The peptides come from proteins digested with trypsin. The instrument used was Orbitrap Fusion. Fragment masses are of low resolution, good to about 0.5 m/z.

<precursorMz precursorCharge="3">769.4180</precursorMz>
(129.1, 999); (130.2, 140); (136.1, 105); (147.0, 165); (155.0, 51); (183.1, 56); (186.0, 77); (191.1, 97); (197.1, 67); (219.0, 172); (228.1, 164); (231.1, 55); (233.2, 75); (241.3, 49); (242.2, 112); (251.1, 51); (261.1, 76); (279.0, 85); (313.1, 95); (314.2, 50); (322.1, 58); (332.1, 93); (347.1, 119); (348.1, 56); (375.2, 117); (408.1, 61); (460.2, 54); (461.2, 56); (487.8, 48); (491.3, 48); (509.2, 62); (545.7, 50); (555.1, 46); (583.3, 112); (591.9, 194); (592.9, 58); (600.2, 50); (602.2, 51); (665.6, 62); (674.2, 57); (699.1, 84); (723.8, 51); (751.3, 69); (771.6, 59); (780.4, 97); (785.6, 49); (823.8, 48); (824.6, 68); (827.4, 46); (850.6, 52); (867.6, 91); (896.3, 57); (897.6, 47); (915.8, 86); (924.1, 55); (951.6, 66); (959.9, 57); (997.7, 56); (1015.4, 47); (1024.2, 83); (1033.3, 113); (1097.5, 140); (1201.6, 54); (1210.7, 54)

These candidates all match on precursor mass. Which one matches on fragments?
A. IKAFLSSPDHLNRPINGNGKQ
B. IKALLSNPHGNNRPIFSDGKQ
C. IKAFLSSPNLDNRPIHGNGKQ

It is A, IKAFLSSPDHLNRPINGNGKQ. Matched b and y ion counts: 17 for A, 8 for B and 14 for C.

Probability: 0.99
Labelled peaks:
  147.0 y1
  332.1 y3
  1097.5 y10
  1210.7 y11
  823.8 y15²⁺
  867.6 y16²⁺
  924.1 y17²⁺
  997.7 y18²⁺
  1033.3 y19²⁺
  242.2 b2
  313.1 b3
  460.2 b4
  129.1 y1-H2O
  600.2 y6-NH3
  1024.2 y19-H2O²⁺